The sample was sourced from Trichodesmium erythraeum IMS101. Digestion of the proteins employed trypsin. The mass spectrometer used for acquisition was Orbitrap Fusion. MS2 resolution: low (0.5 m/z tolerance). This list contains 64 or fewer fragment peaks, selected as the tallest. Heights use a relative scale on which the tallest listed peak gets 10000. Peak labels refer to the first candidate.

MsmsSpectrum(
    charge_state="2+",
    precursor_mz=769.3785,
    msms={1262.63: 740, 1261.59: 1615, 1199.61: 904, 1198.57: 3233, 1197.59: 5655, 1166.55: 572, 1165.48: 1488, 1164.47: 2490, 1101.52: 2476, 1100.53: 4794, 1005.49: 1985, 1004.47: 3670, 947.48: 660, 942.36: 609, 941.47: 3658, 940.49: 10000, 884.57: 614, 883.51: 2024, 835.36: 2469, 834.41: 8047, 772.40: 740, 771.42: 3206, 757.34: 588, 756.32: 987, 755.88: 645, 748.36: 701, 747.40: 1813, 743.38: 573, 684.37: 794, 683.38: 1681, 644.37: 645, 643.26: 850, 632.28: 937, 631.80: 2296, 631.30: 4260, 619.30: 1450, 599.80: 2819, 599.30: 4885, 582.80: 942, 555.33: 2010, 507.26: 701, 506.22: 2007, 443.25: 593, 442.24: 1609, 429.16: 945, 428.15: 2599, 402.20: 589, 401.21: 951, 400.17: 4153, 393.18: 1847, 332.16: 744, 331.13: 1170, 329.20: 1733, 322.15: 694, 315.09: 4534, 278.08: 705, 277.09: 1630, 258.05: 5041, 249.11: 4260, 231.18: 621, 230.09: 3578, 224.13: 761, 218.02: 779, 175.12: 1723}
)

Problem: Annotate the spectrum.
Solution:
| m/z | ion |
|---|---|
| 175.12 | y1 |
| 249.11 | a2 |
| 277.09 | b2 |
| 322.15 | y2 |
| 393.18 | y3 |
| 506.22 | y4 |
| 507.26 | y4 iso1 |
| 582.80 | y10++ |
| 619.30 | y5 |
| 631.30 | y11++ |
| 747.40 | y6 |
| 748.36 | y6 iso1 |
| 834.41 | y7 |
| 835.36 | y7 iso1 |
| 947.48 | y8 |
| 1004.47 | y9 |
| 1005.49 | y9 iso1 |
| 1164.47 | y10 |
| 1165.48 | y10 iso1 |
| 1261.59 | y11 |
| 1262.63 | y11 iso1 |

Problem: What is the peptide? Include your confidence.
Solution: {"FEPC(+57.02)GISQLLAM(+15.99)R": "confident"}

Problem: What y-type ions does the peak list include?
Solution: y1, y2, y3, y4, y5, y6, y7, y8, y9, y10 and y11.